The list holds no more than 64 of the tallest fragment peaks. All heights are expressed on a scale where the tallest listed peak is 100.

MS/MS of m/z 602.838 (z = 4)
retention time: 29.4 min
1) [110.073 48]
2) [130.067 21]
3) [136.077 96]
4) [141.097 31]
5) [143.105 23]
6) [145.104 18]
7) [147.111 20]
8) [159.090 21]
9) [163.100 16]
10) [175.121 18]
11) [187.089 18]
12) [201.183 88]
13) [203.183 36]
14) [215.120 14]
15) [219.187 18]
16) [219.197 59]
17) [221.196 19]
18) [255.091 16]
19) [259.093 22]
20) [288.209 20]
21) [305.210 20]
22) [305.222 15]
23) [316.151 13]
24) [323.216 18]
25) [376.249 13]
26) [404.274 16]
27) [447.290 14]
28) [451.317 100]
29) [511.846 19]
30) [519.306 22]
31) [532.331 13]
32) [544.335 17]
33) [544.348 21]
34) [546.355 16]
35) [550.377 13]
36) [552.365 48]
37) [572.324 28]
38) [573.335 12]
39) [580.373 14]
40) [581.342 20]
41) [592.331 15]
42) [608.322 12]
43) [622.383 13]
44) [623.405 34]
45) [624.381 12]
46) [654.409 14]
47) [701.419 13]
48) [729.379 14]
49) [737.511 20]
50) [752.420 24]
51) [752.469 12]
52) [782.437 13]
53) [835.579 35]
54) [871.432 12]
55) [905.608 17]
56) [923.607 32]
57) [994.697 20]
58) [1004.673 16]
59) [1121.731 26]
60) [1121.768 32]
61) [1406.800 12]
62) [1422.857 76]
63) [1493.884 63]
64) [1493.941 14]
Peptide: [iTRAQ8plex]-K[iTRAQ8plex]VSVVWDAYEATK[iTRAQ8plex] (prob. 99%)
Chemical formula: C90[13C]21H178N25[15N]3O30 | Calculated monoisotopic mass: 2407.3879 Da | Cleavages seen: 10 of 12
Identified fragments:
- 451.317: y1
- 136.077: imm(Y)
- 1422.857: b7
- 1493.884: b8
- 552.365: y2
- 623.405: y3
- 923.607: b3
- 1121.768: b5
- 159.090: imm(W)
- 737.511: b1
- 305.210: tag ion
- 511.846: b4 2+
- 905.608: b3-H2O
- 1004.673: b4-H2O
- 654.409: b6 2+

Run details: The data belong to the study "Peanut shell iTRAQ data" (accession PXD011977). Source organism: Arachis hypogaea. Experimental condition: run type: fraction series; material: shell; extract: high-pH reversed-phase peptide fraction; itraq channels: mixed treatment conditions. The protease used was trypsin. Measurements were performed with TripleTOF 5600 as the instrument.